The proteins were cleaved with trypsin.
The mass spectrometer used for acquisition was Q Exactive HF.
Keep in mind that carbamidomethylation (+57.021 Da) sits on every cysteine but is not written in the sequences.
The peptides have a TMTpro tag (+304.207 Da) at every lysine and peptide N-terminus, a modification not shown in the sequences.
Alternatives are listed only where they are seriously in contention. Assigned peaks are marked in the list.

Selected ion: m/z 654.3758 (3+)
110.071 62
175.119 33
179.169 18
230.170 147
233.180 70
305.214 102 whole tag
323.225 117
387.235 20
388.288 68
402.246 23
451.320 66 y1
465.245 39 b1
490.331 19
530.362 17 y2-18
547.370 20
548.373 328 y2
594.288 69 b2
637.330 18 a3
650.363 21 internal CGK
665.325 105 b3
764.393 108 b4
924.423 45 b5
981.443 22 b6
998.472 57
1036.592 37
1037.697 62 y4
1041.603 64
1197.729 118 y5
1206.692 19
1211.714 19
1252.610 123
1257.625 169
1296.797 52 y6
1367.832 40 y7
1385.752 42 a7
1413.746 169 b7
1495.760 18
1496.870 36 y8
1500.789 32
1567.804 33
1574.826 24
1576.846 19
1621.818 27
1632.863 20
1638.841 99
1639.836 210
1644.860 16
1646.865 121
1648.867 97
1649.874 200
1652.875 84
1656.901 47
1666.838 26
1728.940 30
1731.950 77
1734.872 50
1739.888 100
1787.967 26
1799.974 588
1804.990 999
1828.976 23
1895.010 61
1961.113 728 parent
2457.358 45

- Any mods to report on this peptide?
  No, none.

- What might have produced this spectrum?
  - CEAVCGKPK	0.99

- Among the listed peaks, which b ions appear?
  b1, b2, b3, b4, b5, b6 and b7.